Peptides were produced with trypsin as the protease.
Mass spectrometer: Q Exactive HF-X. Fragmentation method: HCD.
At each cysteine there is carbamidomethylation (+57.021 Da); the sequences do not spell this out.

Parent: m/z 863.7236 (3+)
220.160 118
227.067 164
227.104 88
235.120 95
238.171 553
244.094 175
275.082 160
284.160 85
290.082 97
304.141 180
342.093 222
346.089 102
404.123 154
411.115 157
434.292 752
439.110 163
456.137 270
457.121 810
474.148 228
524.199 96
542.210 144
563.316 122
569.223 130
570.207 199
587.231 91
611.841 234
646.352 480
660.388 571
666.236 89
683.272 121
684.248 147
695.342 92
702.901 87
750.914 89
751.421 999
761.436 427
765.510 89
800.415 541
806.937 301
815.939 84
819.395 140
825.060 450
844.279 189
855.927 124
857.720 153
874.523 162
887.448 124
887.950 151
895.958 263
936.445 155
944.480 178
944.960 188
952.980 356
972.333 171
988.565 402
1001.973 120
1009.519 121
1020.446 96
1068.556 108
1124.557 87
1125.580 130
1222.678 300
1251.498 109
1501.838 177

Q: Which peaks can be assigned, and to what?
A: y2-H2O 220.160, b2-NH3 227.067, internal-EP 227.104, internal-PH 235.120, y2 238.171, b2 244.094, internal-NC 275.082, internal-PVS 284.160, internal-CE 290.082, b3-NH3 342.093, internal-DDD 346.089, internal-NCE 404.123, y4 434.292, b4-H2O 456.137, b4-NH3 457.121, b4 474.148, y10++ 563.316, b5-H2O 569.223, b5-NH3 570.207, b5 587.231, y11++ 611.841, y12-H3PO4++ 646.352, y6 660.388, b6-H2O 683.272, b6-NH3 684.248, y12++ 695.342, y13-H3PO4++ 702.901, y14-H3PO4++ 751.421, y7 761.436, y14++ 800.415, y15-H3PO4++ 815.939, b7-NH3 844.279, y15-H2O++ 855.927, precursor-H2O+++ 857.720, y8 874.523, y16-H3PO4++ 895.958, y17-H3PO4++ 952.980, b8-H2O 972.333, y9 988.565, y17++ 1001.973, y18-H3PO4++ 1009.519, y20-H3PO4++ 1124.557, y11 1222.678, y14-H3PO4 1501.838

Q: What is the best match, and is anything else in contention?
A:
1. QDDDLNCEPLS[+79.9663]PHNITPEPVSK[+4.0251] - very high

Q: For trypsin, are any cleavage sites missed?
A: No missed sites.

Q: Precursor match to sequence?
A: The deviation from the calculated m/z of 863.7207 is +3.3 ppm.

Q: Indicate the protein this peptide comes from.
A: Activating transcription factor 7-interacting protein 1 (ATF7IP, Q6VMQ6), residues 103 to 124.

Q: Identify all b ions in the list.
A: b2, b4 and b5.